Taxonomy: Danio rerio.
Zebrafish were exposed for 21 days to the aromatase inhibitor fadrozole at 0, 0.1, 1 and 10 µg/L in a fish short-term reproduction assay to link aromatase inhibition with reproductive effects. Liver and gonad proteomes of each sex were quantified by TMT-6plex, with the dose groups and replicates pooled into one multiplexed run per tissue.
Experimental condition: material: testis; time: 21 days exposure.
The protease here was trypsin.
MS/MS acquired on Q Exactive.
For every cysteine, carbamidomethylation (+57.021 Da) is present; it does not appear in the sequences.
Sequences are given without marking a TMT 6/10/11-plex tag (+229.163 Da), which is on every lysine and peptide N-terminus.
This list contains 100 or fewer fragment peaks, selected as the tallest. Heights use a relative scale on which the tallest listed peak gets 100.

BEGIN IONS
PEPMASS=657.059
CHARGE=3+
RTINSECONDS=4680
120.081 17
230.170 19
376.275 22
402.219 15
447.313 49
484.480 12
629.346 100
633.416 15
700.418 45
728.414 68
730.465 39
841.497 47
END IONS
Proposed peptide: GDINVLLIGDPSVAK
Confidence in the match: 99%
Alternatives: -
Formula: C83[13C]8H155N19[15N]2O26
Calculated monoisotopic mass: 1968.1661 Da
Intensity explained: 94%
Bond coverage: 8 of 14
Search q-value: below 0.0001
Protein: DNA replication licensing factor MCM3 (mcm3, Q5RIC5)
Species: Danio rerio
Observed mass: 1968.155 Da
Stretches of unproven order: G1-D2, I3-N4, L7-D10, S12-V13
Assignments:
| m/z | ion |
|---|---|
| 629.346 | b4+ |
| 728.414 | b5+ |
| 447.313 | y2+ |
| 841.497 | b6+ |
| 700.418 | a5+ |
| 730.465 | y5+ |
| 376.275 | y1+ |
| 230.170 | intact tag |
| 633.416 | y4+ |
| 402.219 | b2+ |